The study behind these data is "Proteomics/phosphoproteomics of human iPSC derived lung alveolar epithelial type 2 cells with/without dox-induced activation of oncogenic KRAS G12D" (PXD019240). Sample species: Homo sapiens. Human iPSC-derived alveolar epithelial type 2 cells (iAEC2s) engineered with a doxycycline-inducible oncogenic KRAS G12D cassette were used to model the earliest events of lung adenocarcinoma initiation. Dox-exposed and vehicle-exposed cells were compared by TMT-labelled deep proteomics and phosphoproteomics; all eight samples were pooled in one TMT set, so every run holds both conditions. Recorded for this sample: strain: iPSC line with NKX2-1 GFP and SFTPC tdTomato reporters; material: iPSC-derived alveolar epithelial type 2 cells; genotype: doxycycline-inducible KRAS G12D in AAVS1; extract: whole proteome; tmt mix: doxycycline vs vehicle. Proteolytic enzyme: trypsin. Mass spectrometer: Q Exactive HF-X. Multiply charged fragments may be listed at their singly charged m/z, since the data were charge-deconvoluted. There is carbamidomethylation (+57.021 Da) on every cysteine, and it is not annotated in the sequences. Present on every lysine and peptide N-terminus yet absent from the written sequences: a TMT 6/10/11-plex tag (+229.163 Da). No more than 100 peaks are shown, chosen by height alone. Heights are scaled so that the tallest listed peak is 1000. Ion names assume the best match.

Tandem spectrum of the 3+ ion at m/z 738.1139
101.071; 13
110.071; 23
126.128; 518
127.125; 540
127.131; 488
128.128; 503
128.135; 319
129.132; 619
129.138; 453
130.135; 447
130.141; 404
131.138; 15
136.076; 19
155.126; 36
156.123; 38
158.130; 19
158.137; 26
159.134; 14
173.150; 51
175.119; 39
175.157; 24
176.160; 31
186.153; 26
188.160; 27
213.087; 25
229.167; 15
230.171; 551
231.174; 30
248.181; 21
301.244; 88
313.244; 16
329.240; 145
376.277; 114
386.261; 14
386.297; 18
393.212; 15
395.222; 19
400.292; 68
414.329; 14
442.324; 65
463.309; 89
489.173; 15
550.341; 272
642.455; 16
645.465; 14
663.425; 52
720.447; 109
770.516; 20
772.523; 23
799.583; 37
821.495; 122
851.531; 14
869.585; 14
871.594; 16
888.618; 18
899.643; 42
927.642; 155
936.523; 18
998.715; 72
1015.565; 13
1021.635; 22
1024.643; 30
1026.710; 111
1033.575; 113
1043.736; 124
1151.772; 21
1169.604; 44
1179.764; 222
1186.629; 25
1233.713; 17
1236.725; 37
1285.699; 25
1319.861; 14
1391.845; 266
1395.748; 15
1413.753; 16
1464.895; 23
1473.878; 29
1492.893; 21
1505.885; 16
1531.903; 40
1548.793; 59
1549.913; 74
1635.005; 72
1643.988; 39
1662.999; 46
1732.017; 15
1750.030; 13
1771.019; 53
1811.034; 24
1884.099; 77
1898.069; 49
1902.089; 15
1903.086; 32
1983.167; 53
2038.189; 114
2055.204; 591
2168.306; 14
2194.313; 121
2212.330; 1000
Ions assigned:
* 376.277 = y1
* 463.309 = y2
* 550.341 = y3
* 663.425 = y4
* 720.447 = y5
* 821.495 = y6
* 936.523 = y7
* 1033.575 = y8
* 1186.629 = y9
* 1285.699 = y10
* 1413.753 = y11
* 1771.019 = y12
* 1884.099 = y13
* 329.240 = b1
* 442.324 = b2
* 799.583 = b3
* 400.292 = b3++
* 927.642 = b4
* 1026.710 = b5
* 1179.764 = b6
* 1391.845 = b8
* 1492.893 = b9
* 1549.913 = b10
* 1662.999 = b11
* 1750.030 = b12
* 1015.565 = y8-H2O
* 1169.604 = y9-NH3
* 1395.748 = y11-H2O
* 1531.903 = b10-H2O
* 1732.017 = b12-H2O
* 301.244 = a1
* 414.329 = a2
* 899.643 = a4
* 998.715 = a5
* 1151.772 = a6
* 1464.895 = a9
* 1635.005 = a11
* 2212.330 = parent
* 101.071 = imm Q
* 110.071 = imm H
* 230.171 = cleaved tag
* 126.128 = tag reporter
* 127.125 = tag reporter
* 127.131 = tag reporter
* 128.128 = tag reporter
* 128.135 = tag reporter
* 129.132 = tag reporter
* 129.138 = tag reporter
* 130.135 = tag reporter
* 130.141 = tag reporter
* 131.138 = tag reporter
* 231.174 = cleaved tag M+1
Peptide candidates:
1) VLKQVH[Oxidation]PDTGISSK (90%)
Elemental formula: C90[13C]12H173N22[15N]3O28
Share of listed intensity explained: 81%
Bond coverage: 13 of 13
Measured neutral mass: 2211.320 Da
Residues the ladder does not order: none